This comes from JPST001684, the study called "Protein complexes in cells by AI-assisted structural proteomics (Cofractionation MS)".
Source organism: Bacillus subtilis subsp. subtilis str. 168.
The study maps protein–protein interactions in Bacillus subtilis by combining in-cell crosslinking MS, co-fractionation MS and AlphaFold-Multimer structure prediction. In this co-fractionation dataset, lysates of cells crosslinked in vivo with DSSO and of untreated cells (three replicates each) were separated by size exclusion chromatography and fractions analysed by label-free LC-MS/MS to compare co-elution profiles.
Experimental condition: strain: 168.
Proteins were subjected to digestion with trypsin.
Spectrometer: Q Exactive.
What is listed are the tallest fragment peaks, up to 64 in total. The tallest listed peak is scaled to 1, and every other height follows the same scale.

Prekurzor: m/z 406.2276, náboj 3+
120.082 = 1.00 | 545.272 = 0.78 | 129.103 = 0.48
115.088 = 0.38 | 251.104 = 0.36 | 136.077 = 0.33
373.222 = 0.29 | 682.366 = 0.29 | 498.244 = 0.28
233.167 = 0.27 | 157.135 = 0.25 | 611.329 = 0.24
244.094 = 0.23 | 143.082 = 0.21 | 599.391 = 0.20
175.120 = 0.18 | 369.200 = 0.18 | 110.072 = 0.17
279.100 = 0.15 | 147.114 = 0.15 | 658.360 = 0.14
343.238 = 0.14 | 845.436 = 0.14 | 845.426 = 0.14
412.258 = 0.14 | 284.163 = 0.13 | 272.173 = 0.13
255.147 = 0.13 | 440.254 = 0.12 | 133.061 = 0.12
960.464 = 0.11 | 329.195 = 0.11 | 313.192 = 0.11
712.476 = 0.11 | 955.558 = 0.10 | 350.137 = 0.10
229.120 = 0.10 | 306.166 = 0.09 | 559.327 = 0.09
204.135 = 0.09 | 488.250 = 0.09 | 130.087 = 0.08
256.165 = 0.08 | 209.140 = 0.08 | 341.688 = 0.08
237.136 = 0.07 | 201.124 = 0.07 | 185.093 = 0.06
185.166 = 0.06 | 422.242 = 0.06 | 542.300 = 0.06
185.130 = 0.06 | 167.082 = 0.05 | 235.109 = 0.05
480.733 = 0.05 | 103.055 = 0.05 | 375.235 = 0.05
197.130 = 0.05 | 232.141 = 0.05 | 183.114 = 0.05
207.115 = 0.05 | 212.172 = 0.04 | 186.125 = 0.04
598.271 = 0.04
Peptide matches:
* FKPSVLGDTPR, probability 99%
Chemical formula: C55H89N15O16 | Calculated mass: 1215.6612 Da | Mass error: -0.2 ppm | Protein: Uncharacterized protein YwcH (ywcH, P39606) | Protein positions: 209-219 | Protein's organism: Bacillus subtilis
Annotated peaks: 120.082 (imm F), 545.272 (y5), 373.222 (b3), 175.120 (y1), 658.360 (y6), 412.258 (int(KPSV)), 284.163 (int(PSV)), 272.173 (y2), 255.147 (y2-NH3), 313.192 (int(KPS)), 559.327 (b5), 488.250 (y4), 542.300 (b5-NH3)